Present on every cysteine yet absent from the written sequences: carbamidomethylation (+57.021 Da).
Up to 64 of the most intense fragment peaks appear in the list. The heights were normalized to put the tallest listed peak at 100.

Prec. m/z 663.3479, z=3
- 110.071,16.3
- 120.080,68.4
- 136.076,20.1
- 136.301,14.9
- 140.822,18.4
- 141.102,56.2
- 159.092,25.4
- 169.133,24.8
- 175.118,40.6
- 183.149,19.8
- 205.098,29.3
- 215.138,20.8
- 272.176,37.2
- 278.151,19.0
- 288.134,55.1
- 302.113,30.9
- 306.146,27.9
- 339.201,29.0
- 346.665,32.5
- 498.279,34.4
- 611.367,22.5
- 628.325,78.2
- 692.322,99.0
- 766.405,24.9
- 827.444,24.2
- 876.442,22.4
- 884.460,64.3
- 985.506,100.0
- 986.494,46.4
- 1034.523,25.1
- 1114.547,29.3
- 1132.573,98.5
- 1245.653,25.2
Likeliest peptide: IWDVQTLFTGSELSVHR
Confidence: high
Mods: none
Elemental formula: C90H138N24O27
Theoretical neutral mass: 1987.0163 Da
Precursor mass error: +2.8 ppm
Matched intensity: 60%
Cleavages seen: 8 of 16
Source protein: Tyrosine kinase-like (TKL) protein (TGME49_301270, A0A125YK18)
Residues: 2118-2134
Precursor neutral mass: 1987.022 Da
Stretches of unproven order: I1-T6, S11-E12, S14-H16
Peaks accounted for: 110.071 [imm(H)], 120.080 [imm(F)], 159.092 [imm(W)], 175.118 [y1], 215.138 [internal TL], 272.176 [a2], 288.134 [internal FTG-H2O], 302.113 [internal WD], 306.146 [internal FTG], 498.279 [y4], 611.367 [y5], 827.444 [y7], 884.460 [y8], 985.506 [y9], 986.494 [b8-NH3], 1114.547 [y10-H2O], 1132.573 [y10], 1245.653 [y11]

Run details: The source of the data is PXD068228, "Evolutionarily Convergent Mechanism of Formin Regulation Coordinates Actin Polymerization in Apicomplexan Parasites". The sample material stems from Toxoplasma gondii ME49. Protein cleavage by trypsin. Measured on Orbitrap Eclipse.